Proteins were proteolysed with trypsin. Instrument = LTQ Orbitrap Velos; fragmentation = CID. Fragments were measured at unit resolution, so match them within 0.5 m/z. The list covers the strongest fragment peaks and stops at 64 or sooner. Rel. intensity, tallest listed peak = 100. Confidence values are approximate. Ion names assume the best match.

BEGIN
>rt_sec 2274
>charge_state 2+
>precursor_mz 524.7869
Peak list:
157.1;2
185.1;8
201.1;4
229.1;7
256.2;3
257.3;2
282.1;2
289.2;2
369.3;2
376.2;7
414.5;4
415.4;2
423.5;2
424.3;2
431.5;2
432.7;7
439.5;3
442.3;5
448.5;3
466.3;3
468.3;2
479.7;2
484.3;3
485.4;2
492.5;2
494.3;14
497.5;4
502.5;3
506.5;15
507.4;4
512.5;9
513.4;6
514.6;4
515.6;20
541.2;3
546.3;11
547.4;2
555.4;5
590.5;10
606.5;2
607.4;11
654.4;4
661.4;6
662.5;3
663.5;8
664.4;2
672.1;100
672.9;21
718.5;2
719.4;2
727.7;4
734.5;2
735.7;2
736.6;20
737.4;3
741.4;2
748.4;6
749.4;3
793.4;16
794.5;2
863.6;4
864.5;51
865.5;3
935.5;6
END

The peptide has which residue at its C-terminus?
It is lysine (K).

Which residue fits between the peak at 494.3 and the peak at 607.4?
Spacing 113.1 -> leucine or isoleucine (L/I), residue mass 113.1.

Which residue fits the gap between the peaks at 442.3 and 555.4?
Difference 113.1, in line with leucine or isoleucine (L/I) (residue mass 113.1).

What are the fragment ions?
  494.3 y4
  607.4 y5 +I
  736.6 y6 +E
  793.4 y7 +G
  864.5 y8 +A
  935.5 y9 +A
  468.3 y9(2+)
  185.1 b2 +IA
  256.2 b3 +A
  442.3 b5 +GE
  555.4 b6 +I
  718.5 y6-18
  719.4 y6-17
  424.3 b5-18
  515.6 precursor-18(2+)
  737.4 y6 13C
  794.5 y7 13C
  865.5 y8 13C

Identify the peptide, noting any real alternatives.
IAAGEIPSYK
Certainty: 0.99

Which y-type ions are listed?
y4, y5, y6, y7, y8 and y9.

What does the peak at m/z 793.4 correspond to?
What appears at m/z 793.4 is y7, namely the last 7 residues (GEIPSYK), charge 1+.

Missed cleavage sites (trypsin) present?
The peptide contains none.

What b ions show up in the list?
b2, b3, b5 and b6.